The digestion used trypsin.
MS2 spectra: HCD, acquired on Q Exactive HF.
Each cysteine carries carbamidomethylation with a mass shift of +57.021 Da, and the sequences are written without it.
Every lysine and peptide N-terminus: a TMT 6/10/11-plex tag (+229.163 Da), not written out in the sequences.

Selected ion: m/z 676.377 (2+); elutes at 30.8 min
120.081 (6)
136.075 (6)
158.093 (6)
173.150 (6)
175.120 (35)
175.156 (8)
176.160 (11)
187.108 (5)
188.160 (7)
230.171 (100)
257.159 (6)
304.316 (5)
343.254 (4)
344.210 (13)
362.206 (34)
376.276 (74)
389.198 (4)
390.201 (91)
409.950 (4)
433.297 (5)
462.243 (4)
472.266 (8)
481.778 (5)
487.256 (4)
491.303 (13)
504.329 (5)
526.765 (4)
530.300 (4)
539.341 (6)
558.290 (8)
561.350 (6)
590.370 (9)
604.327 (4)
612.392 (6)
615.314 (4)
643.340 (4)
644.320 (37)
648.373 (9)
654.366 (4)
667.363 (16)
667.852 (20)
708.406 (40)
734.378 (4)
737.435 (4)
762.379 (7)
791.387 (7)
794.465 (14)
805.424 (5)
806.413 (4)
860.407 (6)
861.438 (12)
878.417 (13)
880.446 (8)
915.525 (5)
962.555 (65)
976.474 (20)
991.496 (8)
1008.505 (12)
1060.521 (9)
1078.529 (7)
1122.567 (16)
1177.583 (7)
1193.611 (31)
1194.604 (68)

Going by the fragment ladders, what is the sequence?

A neutral mass of 1350.739 Da follows from the precursor at m/z 676.377 with charge 2+.

y-ion series, C-terminus onward, starting at 19.018 (water plus a proton):
y1 376.276: +357.258 = K(+229.16)
y2 491.303: +115.027 = D
y3 590.370: +99.067 = V
y4 737.435: +147.065 = F
y5 794.465: +57.030 = G
y7 962.555: +168.090 = a mass that would fit A + P
Step from the last y ion to MH+: 389.19 = C(+57.02) with the terminal +229.16

b-ion series, N-terminus onward, starting at 1.007 (a proton):
b1 390.201: +389.194 = C(+57.02) with the terminal +229.16
b2 487.256: +97.055 = P
b3 558.290: +71.034 = A
b4 615.314: +57.024 = G
b5 762.379: +147.065 = F
b6 861.438: +99.059 = V
b7 976.474: +115.036 = D
Gap between the last b ion and the whole peptide (MH+, less water): 357.26 = K(+229.16)

The peptide assignment is CPAGFVDK, for which the calculated mass is 1350.737 Da.

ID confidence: 99%
Peaks accounted for: 120.081 imm. F | 230.171 cleaved tag | 362.206 a1 | 376.276 y1 | 390.201 b1 | 481.778 y7++ | 487.256 b2 | 491.303 y2 | 530.300 a3 | 558.290 b3 | 590.370 y3 | 615.314 b4 | 667.363 parent-H2O++ | 737.435 y4 | 762.379 b5 | 794.465 y5 | 861.438 b6 | 962.555 y7 | 976.474 b7
Probable second peptide in the scan: NQGDFSLSVR, 2+, precursor 676.36. Ions: 175.120 y1 | 644.320 b4 | 708.406 y6 | 791.387 b5 | 878.417 b6 | 880.446 y8 | 1008.505 y9 | 1078.529 b8